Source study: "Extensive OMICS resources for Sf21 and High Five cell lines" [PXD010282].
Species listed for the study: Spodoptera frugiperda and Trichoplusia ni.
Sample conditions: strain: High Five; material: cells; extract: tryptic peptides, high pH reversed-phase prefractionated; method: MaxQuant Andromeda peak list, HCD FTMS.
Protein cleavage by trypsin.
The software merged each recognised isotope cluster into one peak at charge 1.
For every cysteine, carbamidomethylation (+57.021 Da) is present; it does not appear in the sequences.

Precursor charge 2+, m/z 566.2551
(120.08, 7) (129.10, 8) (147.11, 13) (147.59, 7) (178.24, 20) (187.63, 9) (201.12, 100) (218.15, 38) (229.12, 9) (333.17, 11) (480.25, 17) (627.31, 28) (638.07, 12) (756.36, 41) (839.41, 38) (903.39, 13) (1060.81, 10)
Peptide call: DLM(+15.99)EFFDAK
Confidence: 99%
Elemental formula: C51H74N10O17S | Calculated mass: 1130.4954 Da | Precursor error: +0.2 ppm | Cleavages seen: 7 of 8
Annotated peaks:
mz,ion
201.12,a2
756.36,y6
218.15,y2
627.31,y5
480.25,y4
147.11,y1
903.39,y7
333.17,y3
229.12,b2
129.10,y1-H2O
120.08,Imm-F